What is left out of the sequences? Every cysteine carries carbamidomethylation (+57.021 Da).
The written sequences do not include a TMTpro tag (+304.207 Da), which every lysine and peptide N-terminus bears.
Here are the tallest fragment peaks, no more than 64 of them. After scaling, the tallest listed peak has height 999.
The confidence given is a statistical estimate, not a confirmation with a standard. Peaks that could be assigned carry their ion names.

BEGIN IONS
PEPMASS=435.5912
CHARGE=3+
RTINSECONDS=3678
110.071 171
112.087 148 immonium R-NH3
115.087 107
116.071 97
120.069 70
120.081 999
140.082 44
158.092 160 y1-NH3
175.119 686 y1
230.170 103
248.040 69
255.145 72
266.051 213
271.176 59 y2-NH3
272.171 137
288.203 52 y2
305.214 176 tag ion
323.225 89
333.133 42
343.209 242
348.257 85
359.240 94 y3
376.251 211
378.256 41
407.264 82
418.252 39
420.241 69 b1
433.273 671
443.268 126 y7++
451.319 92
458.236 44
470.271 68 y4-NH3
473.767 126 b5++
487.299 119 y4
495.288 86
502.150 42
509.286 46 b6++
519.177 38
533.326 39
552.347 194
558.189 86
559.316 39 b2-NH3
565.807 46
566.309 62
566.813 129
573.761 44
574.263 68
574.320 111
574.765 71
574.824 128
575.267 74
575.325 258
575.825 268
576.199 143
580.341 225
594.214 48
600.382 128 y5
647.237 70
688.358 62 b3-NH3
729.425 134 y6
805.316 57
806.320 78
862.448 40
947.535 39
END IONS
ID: DRELQALR
Probability correct: 0.99
PTMs: only the fixed ones | Intensity explained: 27% | Backbone bonds with an ion: 7 of 7 | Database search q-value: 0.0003 | Organism: Homo sapiens | Precursor neutral mass: 1303.752 Da | Order not fixed by the main ion series: none

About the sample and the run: Sample from Homo sapiens. Digestion protease: trypsin. The mass spectrometer used was Orbitrap Exploris 480, with HCD as the fragmentation method.